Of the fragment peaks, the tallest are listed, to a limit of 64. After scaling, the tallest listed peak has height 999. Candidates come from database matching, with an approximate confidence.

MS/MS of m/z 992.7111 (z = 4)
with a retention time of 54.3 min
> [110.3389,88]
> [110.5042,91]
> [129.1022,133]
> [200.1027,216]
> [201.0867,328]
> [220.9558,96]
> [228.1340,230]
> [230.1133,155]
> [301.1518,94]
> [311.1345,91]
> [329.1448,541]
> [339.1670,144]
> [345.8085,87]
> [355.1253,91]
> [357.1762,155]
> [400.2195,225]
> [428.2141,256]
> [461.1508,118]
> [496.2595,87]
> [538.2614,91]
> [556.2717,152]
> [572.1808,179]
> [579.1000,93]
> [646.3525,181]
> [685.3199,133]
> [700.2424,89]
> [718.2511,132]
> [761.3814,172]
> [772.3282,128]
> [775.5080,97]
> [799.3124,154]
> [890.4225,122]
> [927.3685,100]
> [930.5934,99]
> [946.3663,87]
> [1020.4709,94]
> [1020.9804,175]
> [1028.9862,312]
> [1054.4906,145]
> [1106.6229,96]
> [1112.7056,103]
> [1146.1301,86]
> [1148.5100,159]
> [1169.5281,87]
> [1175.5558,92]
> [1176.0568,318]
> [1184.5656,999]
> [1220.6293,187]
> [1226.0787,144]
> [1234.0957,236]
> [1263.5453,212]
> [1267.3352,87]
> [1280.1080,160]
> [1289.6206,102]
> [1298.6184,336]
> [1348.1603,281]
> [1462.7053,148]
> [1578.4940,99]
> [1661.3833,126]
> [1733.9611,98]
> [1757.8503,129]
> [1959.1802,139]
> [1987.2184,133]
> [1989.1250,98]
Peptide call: GAAEVQEDEDTQVEVPVDQRPAEIVDEEEDGEKANK, 90%
Modifications: none
Mass error: +1.6 ppm
Intensity explained: 66%
Protein match: Doublecortin domain-containing protein 2 (DCDC2, Q9UHG0)
Fragment ions: y1-18 129.1022; b3 200.1027; int AE 201.0867; int VQ 228.1340; int TQ 230.1133; a4 301.1518; b4-18 311.1345; b4 329.1448; int EVQ-18 339.1670; int EVQ 357.1762; a5 400.2195; b5 428.2141; int DEDT 461.1508; b6-18 538.2614; b6 556.2717; y6 646.3525; b7 685.3199; y7 761.3814; y8 890.4225; y18-17^2 1020.4709; y18-17^2 isotope 1020.9804; y18^2 1028.9862; y10 1148.5100; y21-18^2 1175.5558; y21-17^2 1176.0568; y21^2 1184.5656; y22^2 1234.0957; y11 1263.5453; y23-18^2 1289.6206; y23^2 1298.6184; y24^2 1348.1603; y26^2 1462.7053

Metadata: The sample was obtained from Homo sapiens. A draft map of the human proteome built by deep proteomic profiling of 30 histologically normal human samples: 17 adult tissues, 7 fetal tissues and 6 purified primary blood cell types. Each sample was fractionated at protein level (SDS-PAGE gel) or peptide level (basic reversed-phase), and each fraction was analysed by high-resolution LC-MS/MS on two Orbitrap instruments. Recorded for this sample: clinical group: histologically normal; time: adult; material: pancreas; extract: basic reversed-phase peptide fractionation; method: basic reversed-phase fractionation, LTQ Orbitrap Elite; fraction: 11. Proteins were cut into peptides with trypsin. Ion dissociation was performed by HCD.